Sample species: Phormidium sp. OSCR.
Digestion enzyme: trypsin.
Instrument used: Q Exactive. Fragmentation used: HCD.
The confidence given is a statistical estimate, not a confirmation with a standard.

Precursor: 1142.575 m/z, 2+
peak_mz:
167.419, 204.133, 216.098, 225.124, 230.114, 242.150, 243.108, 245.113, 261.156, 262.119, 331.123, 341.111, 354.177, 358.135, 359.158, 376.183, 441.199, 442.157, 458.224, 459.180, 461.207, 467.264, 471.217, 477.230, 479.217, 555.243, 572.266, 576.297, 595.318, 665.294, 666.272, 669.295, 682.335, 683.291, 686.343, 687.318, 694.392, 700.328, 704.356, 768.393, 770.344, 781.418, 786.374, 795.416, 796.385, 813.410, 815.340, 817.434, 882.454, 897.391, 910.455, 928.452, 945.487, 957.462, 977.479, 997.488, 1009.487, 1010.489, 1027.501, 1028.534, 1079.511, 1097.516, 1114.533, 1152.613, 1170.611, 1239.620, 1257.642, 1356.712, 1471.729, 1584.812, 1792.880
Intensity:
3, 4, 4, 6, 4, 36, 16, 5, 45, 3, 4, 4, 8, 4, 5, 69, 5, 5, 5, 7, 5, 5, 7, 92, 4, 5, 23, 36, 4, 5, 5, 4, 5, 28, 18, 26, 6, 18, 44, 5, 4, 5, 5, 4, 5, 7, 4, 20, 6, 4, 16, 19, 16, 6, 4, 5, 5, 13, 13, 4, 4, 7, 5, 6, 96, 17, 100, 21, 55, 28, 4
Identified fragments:
  204.13 y2+
  225.12 b2-NH3+
  230.11 int. QT
  242.15 b2+
  243.11 int. NQ
  261.16 y3+
  331.12 int. TDN
  354.18 int. PQQ
  358.14 int. DNQ
  359.16 y4-NH3+
  376.18 y4+
  441.20 b4-NH3+
  458.22 b4+
  459.18 int. QTDN
  467.26 int. PQQI
  471.22 int. DNQL
  477.23 y5+
  555.24 b5-NH3+
  572.27 b5+
  576.30 y6+
  595.32 int. PQQIQ
  683.29 b6-NH3+
  686.34 y7-H2O+
  694.39 int. PQQIQV
  700.33 b6+
  704.36 y7+
  796.39 b7-NH3+
  813.41 b7+
  817.43 y8+
  945.49 y9+
  1009.49 b9-H2O+
  1010.49 b9-NH3+
  1027.50 b9+
  1097.52 b10-NH3+
  1114.53 b10+
  1152.61 y11-H2O+
  1170.61 y11+
  1239.62 y12-H2O+
  1257.64 y12+
  1356.71 y13+
  1471.73 y14+
  1584.81 y15+
First choice: LQTDNQLDVSPQQIQVTN(deam)GGK [confident]
Elemental formula: C95H158N28O37; Intensity explained: 84%; Bond coverage: 16 of 20; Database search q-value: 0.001; Measured neutral mass: 2283.135 Da